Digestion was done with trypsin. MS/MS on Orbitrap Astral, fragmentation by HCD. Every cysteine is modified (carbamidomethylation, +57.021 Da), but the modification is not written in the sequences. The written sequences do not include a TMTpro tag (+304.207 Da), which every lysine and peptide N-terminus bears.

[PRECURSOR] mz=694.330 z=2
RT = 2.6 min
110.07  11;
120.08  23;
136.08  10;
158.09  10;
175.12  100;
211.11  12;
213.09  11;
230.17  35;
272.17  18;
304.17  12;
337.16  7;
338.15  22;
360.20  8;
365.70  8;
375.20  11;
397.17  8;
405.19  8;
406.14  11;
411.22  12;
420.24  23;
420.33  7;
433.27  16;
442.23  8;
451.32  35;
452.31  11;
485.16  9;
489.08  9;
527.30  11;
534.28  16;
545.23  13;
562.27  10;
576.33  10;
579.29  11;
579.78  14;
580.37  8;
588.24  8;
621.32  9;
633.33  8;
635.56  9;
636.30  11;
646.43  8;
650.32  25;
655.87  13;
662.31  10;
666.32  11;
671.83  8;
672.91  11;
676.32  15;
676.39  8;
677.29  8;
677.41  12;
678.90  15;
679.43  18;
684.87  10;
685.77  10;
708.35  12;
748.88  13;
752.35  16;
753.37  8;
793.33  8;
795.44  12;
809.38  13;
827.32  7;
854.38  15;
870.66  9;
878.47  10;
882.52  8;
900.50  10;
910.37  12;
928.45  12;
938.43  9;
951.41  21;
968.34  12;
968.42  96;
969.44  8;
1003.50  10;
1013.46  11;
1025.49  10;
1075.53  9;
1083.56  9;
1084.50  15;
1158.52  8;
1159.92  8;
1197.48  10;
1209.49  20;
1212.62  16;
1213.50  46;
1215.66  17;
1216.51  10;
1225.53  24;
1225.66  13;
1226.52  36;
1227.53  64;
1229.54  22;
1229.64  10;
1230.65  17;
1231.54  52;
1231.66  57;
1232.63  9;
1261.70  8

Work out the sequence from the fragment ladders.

From precursor m/z 694.330 and charge 2+, the neutral mass comes to 1386.645 Da.

y fragments, read from the C-terminus, starting with one water and one proton (19.018):
y1 175.12: +156.10 = R
y3 375.20: +200.08 = tentatively A + E, order unknown
y5 579.29: +204.09 = tentatively F + G, order unknown
y6 636.30: +57.01 = G
y8 854.38: +218.08 = tentatively A + M(+15.99), or M + S, order unknown
y9 968.42: +114.04 = N
Remaining mass between the last y ion and MH+: 419.23 = D with the terminal +304.21

b ladder, starting at 1.007 for a proton, read from the N-terminus:
b1 420.24: +419.23 = D with the terminal +304.21
b2 534.28: +114.04 = N
b3 621.32: +87.04 = S
b4 752.35: +131.03 = M
b5 809.38: +57.03 = G
b7 1013.46: +204.08 = tentatively F + G, order unknown
b8 1084.50: +71.04 = A
From the final b ion to the full peptide (MH+, water subtracted): 285.14 = tentatively E + R, or V + W, order unknown

Between the cleavages of b 1084.50 and y 175.12, by the precursor mass: 129.04 = E

Reading, N- to C-terminus: DNSMG<204.08>AER (unresolved stretches are given as masses).

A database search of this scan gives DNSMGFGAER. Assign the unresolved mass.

204.08 Da is FG, whose residues add up to 204.090.
Its calculated mass is 1386.652 Da, and the precursor gives 1386.645.

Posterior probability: 0.99
Fragment matches:
175.12 y1
375.20 y3
579.29 y5
636.30 y6
854.38 y8
968.42 y9
420.24 b1
534.28 b2
621.32 b3
752.35 b4
809.38 b5
1013.46 b7
1084.50 b8
158.09 y1-17
562.27 y5-17
938.43 b6-18
120.08 Imm-F